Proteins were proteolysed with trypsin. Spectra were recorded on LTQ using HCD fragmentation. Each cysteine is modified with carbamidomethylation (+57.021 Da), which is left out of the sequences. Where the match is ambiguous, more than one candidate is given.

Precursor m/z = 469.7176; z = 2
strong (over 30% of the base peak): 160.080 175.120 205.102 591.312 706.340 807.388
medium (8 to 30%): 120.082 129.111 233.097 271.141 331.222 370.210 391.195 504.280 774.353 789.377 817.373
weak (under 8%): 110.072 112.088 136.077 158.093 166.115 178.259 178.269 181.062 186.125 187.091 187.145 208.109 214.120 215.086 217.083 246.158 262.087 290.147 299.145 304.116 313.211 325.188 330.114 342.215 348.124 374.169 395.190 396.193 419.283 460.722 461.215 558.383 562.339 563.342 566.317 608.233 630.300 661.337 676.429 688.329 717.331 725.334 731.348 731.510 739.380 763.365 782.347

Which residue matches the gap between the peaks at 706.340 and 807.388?
That is a gap of 101.048, so it matches threonine (T) (residue mass 101.048).

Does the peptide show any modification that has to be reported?
No reportable modification.

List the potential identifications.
{"MTDSLTDR": "firm, 99%"}

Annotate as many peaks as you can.
175.12  y1
290.15  y2
391.20  y3
504.28  y4
591.31  y5
706.34  y6
807.39  y7
233.10  b2
348.12  b3
158.09  y1-NH3
374.17  y3-NH3
688.33  y6-H2O
789.38  y7-H2O
395.19  y7-H2O++
215.09  b2-H2O
330.11  b3-H2O
205.10  a2
217.08  internal TD
304.12  internal TDS
112.09  Imm-R-NH3

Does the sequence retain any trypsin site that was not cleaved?
It has none.

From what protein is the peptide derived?
Probable transcriptional regulator protein, LuxR family (RHE_CH00857, Q2KBW8), residues 183 to 190.

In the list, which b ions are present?
b2 and b3.